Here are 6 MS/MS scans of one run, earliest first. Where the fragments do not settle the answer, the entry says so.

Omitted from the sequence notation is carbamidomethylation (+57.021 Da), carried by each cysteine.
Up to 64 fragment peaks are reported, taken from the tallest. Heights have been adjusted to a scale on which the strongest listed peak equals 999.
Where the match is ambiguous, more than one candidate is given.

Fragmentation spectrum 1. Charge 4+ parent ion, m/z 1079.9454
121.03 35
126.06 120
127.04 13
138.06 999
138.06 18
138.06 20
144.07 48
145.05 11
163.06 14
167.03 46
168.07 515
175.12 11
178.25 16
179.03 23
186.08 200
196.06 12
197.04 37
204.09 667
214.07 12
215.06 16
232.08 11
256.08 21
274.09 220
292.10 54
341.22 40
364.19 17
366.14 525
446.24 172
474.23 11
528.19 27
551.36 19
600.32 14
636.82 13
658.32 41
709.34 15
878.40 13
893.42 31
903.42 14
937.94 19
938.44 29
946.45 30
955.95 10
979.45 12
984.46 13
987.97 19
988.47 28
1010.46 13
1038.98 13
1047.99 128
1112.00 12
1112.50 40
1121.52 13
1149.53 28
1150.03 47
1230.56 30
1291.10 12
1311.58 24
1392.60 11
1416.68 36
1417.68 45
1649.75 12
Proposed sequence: TVYVHANQTGYPDPSSR plus an N-glycan near 2425 Da; its composition is open
Est. probability: 90%
Explained peaks: ox HexNAc fragment 138.06; ox HexNAc fragment 144.07; ox HexNAc-2H2O 168.07; y1 175.12; ox HexNAc-H2O 186.08; ox HexNAc 204.09; ox NeuAc-H2O 274.09; ox NeuAc 292.10; b3 364.19; ox HexHexNAc 366.14; y4 446.24; ox Hex2HexNAc 528.19; b5 600.32; y6 658.32; y8 878.40; Y0++ 946.45; y9 979.45; Y1++ 1047.99; Y2++ 1149.53; Y2++ isotope 1150.03; Y3++ 1230.56; Y4++ 1311.58; Y5++ 1392.60

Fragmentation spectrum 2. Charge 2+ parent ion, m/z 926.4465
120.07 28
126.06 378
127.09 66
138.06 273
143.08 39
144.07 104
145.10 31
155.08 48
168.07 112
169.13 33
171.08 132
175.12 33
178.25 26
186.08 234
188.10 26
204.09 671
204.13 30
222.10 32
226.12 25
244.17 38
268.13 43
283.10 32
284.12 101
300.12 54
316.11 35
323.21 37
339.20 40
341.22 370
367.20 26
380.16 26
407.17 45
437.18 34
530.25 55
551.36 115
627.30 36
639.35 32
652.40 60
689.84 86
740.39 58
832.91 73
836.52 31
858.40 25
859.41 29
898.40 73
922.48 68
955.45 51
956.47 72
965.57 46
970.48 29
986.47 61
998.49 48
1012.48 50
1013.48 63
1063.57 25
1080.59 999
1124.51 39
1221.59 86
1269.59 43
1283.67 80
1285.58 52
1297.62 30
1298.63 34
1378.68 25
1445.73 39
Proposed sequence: DEAIT[+771.2909]PLPPK
Est. probability: 90%
Explained peaks: ox HexNAc fragment 138.06; ox HexNAc fragment 144.07; ox HexNAc-2H2O 168.07; ox HexNAc-H2O 186.08; ox HexNAc 204.09; y2 244.17; b3 316.11; y3-H2O 323.21; y3 341.22; b5 530.25; y5 551.36; b6 627.30; y6 652.40; b7 740.39; y8 836.52; y9 965.57; Y0 1080.59; Y1 1283.67

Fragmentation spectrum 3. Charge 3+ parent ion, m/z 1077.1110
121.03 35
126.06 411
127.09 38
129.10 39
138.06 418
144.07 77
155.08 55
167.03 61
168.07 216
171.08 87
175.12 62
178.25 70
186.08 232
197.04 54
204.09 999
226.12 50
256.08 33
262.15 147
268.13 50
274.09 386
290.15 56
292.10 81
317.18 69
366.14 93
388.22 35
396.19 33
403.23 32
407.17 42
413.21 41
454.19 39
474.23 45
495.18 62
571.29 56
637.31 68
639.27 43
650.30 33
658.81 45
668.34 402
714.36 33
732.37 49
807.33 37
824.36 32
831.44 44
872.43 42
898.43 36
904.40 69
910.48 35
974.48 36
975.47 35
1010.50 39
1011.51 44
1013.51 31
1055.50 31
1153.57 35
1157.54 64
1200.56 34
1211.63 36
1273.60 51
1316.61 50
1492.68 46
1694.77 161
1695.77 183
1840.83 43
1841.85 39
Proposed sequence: FEN[+1735.6293]QTGFPPPDSR selected as M+2
Est. probability: 90%
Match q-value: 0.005
Explained peaks: ox HexNAc fragment 138.06; ox HexNAc fragment 144.07; ox HexNAc-2H2O 168.07; y1 175.12; ox HexNAc-H2O 186.08; ox HexNAc 204.09; y2 262.15; ox NeuAc-H2O 274.09; ox NeuAc 292.10; ox HexHexNAc 366.14; y4 474.23; y5 571.29; y6 668.34; b7-NH3 807.33; b7 824.36; y8 872.43; Y1 1694.77; Y1 isotope 1695.77; Y1+Fuc 1840.83

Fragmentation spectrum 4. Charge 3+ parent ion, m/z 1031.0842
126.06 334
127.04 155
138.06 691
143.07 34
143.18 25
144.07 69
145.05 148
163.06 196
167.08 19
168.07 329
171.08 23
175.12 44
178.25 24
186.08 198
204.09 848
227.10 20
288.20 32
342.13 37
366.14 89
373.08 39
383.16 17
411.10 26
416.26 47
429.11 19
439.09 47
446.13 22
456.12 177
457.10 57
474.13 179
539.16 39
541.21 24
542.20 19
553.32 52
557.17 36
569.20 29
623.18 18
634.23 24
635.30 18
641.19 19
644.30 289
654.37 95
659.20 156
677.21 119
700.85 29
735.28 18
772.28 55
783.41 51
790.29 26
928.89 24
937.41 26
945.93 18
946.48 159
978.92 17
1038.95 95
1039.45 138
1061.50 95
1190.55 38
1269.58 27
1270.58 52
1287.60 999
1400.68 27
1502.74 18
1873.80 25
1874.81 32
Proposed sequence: no reliable match

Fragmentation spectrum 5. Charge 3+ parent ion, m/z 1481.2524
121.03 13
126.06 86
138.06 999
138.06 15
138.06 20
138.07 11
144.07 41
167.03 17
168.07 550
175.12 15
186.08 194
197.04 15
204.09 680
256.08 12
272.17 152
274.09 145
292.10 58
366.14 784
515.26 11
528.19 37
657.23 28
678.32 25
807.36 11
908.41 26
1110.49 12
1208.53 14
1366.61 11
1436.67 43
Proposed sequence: no confident match

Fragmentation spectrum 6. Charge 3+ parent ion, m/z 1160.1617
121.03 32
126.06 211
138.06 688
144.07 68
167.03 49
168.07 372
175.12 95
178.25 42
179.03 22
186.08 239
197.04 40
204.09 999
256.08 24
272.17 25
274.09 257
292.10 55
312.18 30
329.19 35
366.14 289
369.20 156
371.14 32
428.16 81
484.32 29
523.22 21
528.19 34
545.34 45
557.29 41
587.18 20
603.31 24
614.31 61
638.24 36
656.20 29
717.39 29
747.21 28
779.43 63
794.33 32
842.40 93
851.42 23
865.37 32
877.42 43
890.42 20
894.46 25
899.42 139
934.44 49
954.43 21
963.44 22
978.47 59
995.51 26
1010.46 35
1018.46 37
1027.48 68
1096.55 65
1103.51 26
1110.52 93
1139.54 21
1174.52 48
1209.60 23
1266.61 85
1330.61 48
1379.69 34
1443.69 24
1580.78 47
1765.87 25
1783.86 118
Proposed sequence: EAGNITTDGYEILGK plus an N-glycan near 1898 Da; its composition is open
Est. probability: 90%
Explained peaks: ox HexNAc fragment 138.06; ox HexNAc fragment 144.07; ox HexNAc-2H2O 168.07; ox HexNAc-H2O 186.08; ox HexNAc 204.09; ox NeuAc-H2O 274.09; ox NeuAc 292.10; ox HexHexNAc 366.14; ox Hex2HexNAc 528.19; y7 779.43; y8-NH3 877.42; y8 894.46; y9-NH3 978.47; y9 995.51; y10 1096.55; Y0 1580.78; Y1 1783.86

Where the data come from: The sample was taken from Homo sapiens. Sample details: material: intervertebral disc; extract: 4M guanidine hydrochloride extract, tryptic peptides; fraction: high pH reversed-phase fraction 2. The protease used was trypsin. Acquisition: HCD on Orbitrap Fusion Lumos.